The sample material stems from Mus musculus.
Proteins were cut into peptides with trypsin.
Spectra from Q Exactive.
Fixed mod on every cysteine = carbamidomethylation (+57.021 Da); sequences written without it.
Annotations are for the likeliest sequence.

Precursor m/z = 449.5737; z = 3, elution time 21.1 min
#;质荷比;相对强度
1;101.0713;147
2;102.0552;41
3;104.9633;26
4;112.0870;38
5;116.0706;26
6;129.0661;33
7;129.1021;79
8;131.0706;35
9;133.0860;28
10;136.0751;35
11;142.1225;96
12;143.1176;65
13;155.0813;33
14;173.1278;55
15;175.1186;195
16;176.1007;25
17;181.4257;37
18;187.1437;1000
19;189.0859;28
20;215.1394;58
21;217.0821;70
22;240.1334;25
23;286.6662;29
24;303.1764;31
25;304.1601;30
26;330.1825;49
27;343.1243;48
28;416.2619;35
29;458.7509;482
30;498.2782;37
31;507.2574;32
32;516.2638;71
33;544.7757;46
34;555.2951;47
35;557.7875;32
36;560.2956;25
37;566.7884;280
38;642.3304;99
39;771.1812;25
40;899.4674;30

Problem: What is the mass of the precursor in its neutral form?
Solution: 1345.699 Da, i.e. (m/z − 1.00728) × 3.

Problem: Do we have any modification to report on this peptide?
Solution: Modifications to report: none.

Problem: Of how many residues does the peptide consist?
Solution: Number of residues: 13.

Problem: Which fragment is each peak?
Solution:
ion	m/z
y1	175.1186
y5++	286.6662
y6++	330.1825
y9++	458.7509
y10++	516.2638
y11++	566.7884
b2	215.1394
y4-NH3	498.2782
y5-NH3	555.2951
y6-NH3	642.3304
y9-NH3	899.4674
y10-H2O++	507.2574
y11-H2O++	557.7875
a2	187.1437
internal GP	155.0813
internal TD-CO	189.0859
internal TD	217.0821
imm. R-NH3	112.0870

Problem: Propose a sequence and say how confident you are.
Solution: TITDGSLSGPSRR, high

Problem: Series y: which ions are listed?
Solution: y1, y5, y6, y9, y10 and y11.

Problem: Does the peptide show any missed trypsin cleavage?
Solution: Yes: after R12 (1 in all).

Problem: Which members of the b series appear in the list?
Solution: b2.

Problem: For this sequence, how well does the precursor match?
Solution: Calculated m/z: 449.5723; error: +3.2 ppm.